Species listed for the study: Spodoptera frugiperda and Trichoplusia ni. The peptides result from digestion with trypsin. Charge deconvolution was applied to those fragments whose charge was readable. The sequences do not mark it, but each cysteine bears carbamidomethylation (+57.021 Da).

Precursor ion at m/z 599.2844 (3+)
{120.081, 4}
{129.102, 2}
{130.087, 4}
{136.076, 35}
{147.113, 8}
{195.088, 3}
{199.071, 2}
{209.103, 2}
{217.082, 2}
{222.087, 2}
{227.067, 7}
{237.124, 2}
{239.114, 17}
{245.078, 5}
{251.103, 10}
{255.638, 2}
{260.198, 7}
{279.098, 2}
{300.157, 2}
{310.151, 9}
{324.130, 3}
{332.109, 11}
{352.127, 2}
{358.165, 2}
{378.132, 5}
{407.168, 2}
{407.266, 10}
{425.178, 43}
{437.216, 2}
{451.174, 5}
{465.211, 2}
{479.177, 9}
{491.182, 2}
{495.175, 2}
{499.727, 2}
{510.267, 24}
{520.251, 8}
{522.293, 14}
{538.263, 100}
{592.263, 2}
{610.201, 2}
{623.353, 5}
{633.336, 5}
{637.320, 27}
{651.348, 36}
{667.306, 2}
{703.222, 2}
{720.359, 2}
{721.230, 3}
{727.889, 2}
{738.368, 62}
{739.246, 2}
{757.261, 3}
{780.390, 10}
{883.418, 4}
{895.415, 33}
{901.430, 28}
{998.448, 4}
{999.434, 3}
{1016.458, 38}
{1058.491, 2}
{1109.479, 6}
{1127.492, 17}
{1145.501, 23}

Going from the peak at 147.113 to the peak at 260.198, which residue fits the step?
Measured gap 113.085 versus residue mass 113.084: a match to leucine or isoleucine (L/I).

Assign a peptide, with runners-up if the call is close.
THADIIEDYTDDFIK
How sure: secure, 99%

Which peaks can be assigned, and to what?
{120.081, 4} [immonium F]
{129.102, 2} [y1-18]
{130.087, 4} [y1-17]
{136.076, 35} [immonium Y]
{147.113, 8} [y1]
{195.088, 3} [none]
{199.071, 2} [internal-TD-18]
{209.103, 2} [internal-HA]
{217.082, 2} [internal-TD]
{222.087, 2} [none]
{227.067, 7} [internal-ED-18]
{237.124, 2} [none]
{239.114, 17} [b2]
{245.078, 5} [internal-ED]
{251.103, 10} [internal-DY-28]
{255.638, 2} [none]
{260.198, 7} [y2]
{279.098, 2} [internal-DY]
{300.157, 2} [internal-ADI]
{310.151, 9} [b3]
{324.130, 3} [internal-HAD]
{332.109, 11} [internal-TDD]
{352.127, 2} [none]
{358.165, 2} [none]
{378.132, 5} [internal-DDF]
{407.168, 2} [b4-18]
{407.266, 10} [y3]
{425.178, 43} [b4]
{437.216, 2} [internal-HADI]
{451.174, 5} [none]
{465.211, 2} [none]
{479.177, 9} [internal-TDDF]
{491.182, 2} [none]
{495.175, 2} [internal-DYTD]
{499.727, 2} [y8-18^2]
{510.267, 24} [a5]
{520.251, 8} [b5-18]
{522.293, 14} [y4]
{538.263, 100} [b5]
{592.263, 2} [none]
{610.201, 2} [none]
{623.353, 5} [a6]
{633.336, 5} [b6-18]
{637.320, 27} [y5]
{651.348, 36} [b6]
{667.306, 2} [none]
{703.222, 2} [none]
{720.359, 2} [y6-18]
{721.230, 3} [none]
{727.889, 2} [none]
{738.368, 62} [y6]
{739.246, 2} [none]
{757.261, 3} [none]
{780.390, 10} [b7]
{883.418, 4} [y7-18]
{895.415, 33} [b8]
{901.430, 28} [y7]
{998.448, 4} [y8-18]
{999.434, 3} [y8-17]
{1016.458, 38} [y8]
{1058.491, 2} [none]
{1109.479, 6} [none]
{1127.492, 17} [y9-18]
{1145.501, 23} [y9]

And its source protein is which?
Uridine 5'-monophosphate synthase (LOC113492106, A0A7E5VAA5, Trichoplusia ni), residues 272 to 286.

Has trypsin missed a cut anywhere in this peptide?
Missed cleavages: none.

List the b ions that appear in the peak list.
b2, b3, b4, b5, b6, b7 and b8.

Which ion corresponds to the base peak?
mz=538.263; ion=b5; description=the first 5 residues (THADI), charge 1+